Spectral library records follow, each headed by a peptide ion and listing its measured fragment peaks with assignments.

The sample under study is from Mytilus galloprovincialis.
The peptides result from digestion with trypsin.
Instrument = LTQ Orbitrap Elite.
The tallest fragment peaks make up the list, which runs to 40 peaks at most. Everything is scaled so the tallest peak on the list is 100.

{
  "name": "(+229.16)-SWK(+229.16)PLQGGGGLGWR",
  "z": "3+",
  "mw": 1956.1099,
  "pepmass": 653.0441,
  "msms": {"1802.984": 3.65,"1799.983": 11.36,"1647.877": 17.76,"1646.883": 4.61,"1645.868": 4.17,"1642.865": 36.33,"1640.865": 10.20,"1625.832": 4.88,"1573.826": 3.81,"1571.806": 5.49,"1097.584": [68.36, "y11"],"1080.556": [7.59, "y11-17"],"1000.532": [5.15, "y10"],"887.448": [17.35, "y9"],"870.416": [5.22, "y9-17"],"759.389": [24.26, "y8"],"706.418": 4.70,"703.415": 9.01,"702.364": [3.75, "y7"],"675.416": 4.29,"575.308": 5.18,"520.307": 9.04,"503.282": [7.15, "b2"],"475.284": [3.63, "a2"],"376.275": 4.06,"317.202": [11.24, "b1"],"317.176": 15.93,"261.269": 100.00,"259.262": 6.39,"257.255": 91.65,"251.248": 65.62,"248.181": 8.28,"244.108": 4.31,"230.170": [59.72, "intact tag"],"188.160": 5.86,"175.119": [16.02, "y1"],"158.093": [4.61, "y1-17"],"136.076": 4.79,"120.081": 6.39,"110.071": 4.80}
}
ID confidence: confident, 99%